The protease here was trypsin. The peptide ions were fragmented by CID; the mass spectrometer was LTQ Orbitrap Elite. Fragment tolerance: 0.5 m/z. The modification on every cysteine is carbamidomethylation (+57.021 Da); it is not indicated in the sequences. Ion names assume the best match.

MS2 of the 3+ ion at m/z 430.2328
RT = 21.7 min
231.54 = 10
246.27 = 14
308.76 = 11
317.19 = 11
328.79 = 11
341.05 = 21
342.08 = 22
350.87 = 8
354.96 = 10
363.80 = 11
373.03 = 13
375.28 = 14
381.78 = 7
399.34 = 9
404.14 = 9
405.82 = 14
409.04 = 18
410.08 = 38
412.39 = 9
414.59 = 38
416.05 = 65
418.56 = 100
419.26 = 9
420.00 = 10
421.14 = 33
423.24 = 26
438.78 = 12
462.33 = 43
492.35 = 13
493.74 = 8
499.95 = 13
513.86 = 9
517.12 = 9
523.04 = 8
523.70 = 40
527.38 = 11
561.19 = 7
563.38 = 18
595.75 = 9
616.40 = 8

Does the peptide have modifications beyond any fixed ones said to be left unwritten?
Yes. Present: carbamylation on K7.

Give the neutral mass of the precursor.
1287.677 Da = 3 × (m/z − 1.00728).

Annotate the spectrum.
246.27 y2, 375.28 y3, 462.33 y4, 317.19 y5^2, 381.78 y6^2, 527.38 b5, 328.79 b6^2, 414.59 b7^2, 616.40 y5-NH3

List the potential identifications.
VKDALEK[Carbamyl]SEAR (confidence 0.90)

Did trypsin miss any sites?
1 (after K2).